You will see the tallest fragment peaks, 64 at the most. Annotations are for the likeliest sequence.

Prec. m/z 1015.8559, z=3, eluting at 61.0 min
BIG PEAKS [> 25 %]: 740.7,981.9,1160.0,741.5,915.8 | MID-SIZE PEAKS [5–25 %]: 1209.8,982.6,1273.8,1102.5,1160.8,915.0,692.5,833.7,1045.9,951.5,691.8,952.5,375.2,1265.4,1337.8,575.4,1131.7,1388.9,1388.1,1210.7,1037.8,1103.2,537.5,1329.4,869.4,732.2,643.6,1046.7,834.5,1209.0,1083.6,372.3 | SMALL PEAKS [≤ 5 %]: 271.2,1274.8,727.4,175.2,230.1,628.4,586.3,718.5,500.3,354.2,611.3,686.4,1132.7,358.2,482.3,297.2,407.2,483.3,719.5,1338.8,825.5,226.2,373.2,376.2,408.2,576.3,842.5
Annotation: 175.2 -> y(1), 375.2 -> y(3), 692.5 -> y(12)^2, 740.7 -> y(13)^2, 833.7 -> y(14)^2, 869.4 -> y(15)^2, 981.9 -> y(17)^2, 1045.9 -> y(18)^2, 1102.5 -> y(19)^2, 1160.0 -> y(20)^2, 1209.8 -> y(21)^2, 1273.8 -> y(22)^2, 1337.8 -> y(23)^2, 271.2 -> b(3), 372.3 -> b(4), 500.3 -> b(5), 628.4 -> b(6), 842.5 -> b(8), 1083.6 -> b(10), 354.2 -> b(4)-H2O, 482.3 -> b(5)-H2O, 611.3 -> b(6)-NH3, 376.2 -> y(3)+i
Proposed sequence: AAQTQQVDLQPQAWPPPDTQ[Deamidated]VRVDTVR
Confidence: 65%
Alternative assignments: AAQTQQVDLQPQ[Deamidated]AWPPPDTQVRVDTVR, 15%
The fragments leave the site open.

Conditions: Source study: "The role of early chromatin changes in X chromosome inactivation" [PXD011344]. Species: Mus musculus. Recorded for this sample: strain: TX1072 female embryonic stem cell line or derived clone; material: embryonic stem cell nuclear extract; extract: anti-FLAG immunoprecipitation, on-bead digest. For digestion, trypsin was used. The measurements used Orbitrap Fusion as the mass spectrometer and HCD for fragmentation. Fragment tolerance: 0.5 m/z.